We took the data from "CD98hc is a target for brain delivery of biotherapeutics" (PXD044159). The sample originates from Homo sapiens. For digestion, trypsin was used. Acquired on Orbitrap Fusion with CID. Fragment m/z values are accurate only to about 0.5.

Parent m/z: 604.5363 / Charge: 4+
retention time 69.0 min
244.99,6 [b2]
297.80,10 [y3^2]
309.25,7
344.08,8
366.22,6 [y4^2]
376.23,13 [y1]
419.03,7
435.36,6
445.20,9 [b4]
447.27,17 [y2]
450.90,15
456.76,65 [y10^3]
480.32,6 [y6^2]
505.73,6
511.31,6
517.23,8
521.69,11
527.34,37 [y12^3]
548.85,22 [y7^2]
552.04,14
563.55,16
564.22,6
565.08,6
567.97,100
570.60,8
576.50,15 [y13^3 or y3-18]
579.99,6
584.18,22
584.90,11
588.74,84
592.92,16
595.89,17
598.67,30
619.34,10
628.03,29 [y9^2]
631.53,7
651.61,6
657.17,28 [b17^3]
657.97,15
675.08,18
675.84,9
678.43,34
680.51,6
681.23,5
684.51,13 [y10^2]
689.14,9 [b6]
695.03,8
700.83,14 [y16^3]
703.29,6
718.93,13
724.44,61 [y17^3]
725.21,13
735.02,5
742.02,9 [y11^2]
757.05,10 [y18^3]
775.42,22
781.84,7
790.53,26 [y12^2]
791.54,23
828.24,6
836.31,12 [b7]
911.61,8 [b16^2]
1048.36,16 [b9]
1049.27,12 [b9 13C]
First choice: FPAEDEFPDLSAHNNHM[+15.9949]AK[+229.1629]
Certainty: very high
PTMs: oxidation on M17 and a TMT 6/10/11-plex tag on K19 | Calculated monoisotopic mass: 2414.1164 Da | Error: -0.1 ppm | Share of listed intensity explained: 42% | Cleavages seen: 15 of 18 | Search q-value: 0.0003 | Protein: Creatine kinase B-type (CKB, P12277) | Protein positions: 14-32 | Organism: Homo sapiens | Precursor neutral mass: 2414.116 Da | Residues whose order the peaks leave open: D5-E6, S11-A12